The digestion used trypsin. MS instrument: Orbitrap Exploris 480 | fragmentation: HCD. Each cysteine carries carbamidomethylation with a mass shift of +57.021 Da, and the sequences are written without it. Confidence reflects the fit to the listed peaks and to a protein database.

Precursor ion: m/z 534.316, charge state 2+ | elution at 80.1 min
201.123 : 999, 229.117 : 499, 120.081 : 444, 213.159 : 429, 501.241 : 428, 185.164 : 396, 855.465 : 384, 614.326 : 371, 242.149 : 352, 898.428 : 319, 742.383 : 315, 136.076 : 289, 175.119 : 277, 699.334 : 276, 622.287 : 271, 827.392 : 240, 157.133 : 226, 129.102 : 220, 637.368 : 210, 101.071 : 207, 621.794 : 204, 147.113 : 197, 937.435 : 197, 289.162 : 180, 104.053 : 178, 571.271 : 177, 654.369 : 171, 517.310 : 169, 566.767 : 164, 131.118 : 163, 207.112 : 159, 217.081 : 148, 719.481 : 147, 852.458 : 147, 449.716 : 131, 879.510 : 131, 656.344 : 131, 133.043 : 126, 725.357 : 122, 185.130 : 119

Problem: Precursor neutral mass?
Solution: It is 1066.617 Da, since (m/z − 1.00728) × 2 gives that value.

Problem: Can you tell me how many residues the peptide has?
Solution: Residues: 9.

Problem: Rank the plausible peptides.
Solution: VLLQLPDNR (0.99)

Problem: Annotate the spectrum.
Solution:
b2: 213.16
y4: 501.24
a2: 185.16
y7: 855.47
y5: 614.33
y6: 742.38
y1: 175.12
immonium Q: 101.07
y2: 289.16
y6-NH3: 725.36